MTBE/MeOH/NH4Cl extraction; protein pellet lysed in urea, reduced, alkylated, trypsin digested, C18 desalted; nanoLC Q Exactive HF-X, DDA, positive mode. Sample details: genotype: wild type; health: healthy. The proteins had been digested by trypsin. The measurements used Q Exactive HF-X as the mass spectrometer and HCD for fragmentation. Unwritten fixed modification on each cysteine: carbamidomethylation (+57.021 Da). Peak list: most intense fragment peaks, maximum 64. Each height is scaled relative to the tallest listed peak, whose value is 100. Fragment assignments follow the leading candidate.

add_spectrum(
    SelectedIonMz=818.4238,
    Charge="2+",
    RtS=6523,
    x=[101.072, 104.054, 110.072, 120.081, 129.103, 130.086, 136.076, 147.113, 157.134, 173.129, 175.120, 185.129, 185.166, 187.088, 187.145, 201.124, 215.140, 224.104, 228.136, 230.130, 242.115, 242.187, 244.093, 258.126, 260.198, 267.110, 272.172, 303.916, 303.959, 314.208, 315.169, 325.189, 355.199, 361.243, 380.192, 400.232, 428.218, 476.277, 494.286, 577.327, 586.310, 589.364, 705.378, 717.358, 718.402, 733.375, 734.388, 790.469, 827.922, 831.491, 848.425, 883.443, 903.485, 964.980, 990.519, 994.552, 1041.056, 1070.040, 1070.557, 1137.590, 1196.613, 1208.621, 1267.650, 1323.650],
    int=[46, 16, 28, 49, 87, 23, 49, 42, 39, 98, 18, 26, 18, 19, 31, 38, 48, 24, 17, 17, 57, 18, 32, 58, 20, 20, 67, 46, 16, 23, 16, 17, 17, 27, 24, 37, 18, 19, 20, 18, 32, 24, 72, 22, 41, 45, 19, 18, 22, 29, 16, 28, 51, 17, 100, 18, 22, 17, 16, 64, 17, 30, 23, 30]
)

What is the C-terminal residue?
Arginine, written R.

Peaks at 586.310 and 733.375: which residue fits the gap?
Here the gap is 147.065, a match for phenylalanine (F) with its residue mass of 147.068.

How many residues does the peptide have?
Length: 14 residues.

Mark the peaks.
- Imm-Q, 101.07
- Imm-F, 120.08
- a2, 157.13
- y1, 175.12
- b2, 185.13
- y2, 272.17
- y3, 400.23
- b4, 428.22
- y4, 586.31
- y12-H2O++, 717.36
- y5, 733.38
- y7, 903.49
- y8, 990.52
- y9, 1137.59
- y10, 1208.62
- y11, 1323.65

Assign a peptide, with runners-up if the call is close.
{"ALQDAFSGLFWQPR": "90%"}
Likely interfering peptide: GTTITLVLKEEASDYLELDTIK [z=3] - y1 147.11, y2 260.20, y3 361.24, y6 718.40, y8 994.55, y10 1196.61, y11 1267.65